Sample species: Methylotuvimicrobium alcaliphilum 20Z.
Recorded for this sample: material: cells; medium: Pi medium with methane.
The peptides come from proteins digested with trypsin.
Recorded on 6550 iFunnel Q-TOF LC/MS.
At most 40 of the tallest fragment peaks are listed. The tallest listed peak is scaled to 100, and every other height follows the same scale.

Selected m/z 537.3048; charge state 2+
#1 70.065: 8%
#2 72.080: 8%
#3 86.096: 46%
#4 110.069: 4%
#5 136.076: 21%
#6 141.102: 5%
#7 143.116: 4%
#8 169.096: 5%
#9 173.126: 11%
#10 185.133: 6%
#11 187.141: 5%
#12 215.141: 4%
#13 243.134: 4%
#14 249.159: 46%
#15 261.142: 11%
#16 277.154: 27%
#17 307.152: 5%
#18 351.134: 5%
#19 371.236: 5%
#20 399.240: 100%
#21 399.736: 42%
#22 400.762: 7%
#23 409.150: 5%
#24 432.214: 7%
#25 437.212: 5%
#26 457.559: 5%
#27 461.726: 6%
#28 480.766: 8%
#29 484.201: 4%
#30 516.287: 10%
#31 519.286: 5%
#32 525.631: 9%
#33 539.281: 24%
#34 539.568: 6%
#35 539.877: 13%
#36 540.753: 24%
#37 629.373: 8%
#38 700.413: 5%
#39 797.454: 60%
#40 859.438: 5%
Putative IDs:
  IYPAININR 99%
Mods: none
Monoisotopic mass: 1072.6029 Da
Protein's organism: Methylotuvimicrobium alcaliphilum
Stretches of unproven order: N6-R9
Ion assignments:
#1 70.065: 8% (imm. P)
#2 72.080: 8% (?)
#3 86.096: 46% (imm. L/I)
#4 110.069: 4% (?)
#5 136.076: 21% (imm. Y)
#6 141.102: 5% (int PA-CO)
#7 143.116: 4% (?)
#8 169.096: 5% (int PA)
#9 173.126: 11% (?)
#10 185.133: 6% (?)
#11 187.141: 5% (?)
#12 215.141: 4% (?)
#13 243.134: 4% (?)
#14 249.159: 46% (a2)
#15 261.142: 11% (?)
#16 277.154: 27% (b2)
#17 307.152: 5% (?)
#18 351.134: 5% (?)
#19 371.236: 5% (?)
#20 399.240: 100% (y7 2+)
#21 399.736: 42% (?)
#22 400.762: 7% (?)
#23 409.150: 5% (?)
#24 432.214: 7% (?)
#25 437.212: 5% (?)
#26 457.559: 5% (?)
#27 461.726: 6% (?)
#28 480.766: 8% (y8 2+)
#29 484.201: 4% (?)
#30 516.287: 10% (y4)
#31 519.286: 5% (?)
#32 525.631: 9% (?)
#33 539.281: 24% (?)
#34 539.568: 6% (?)
#35 539.877: 13% (?)
#36 540.753: 24% (?)
#37 629.373: 8% (y5)
#38 700.413: 5% (y6)
#39 797.454: 60% (y7)
#40 859.438: 5% (?)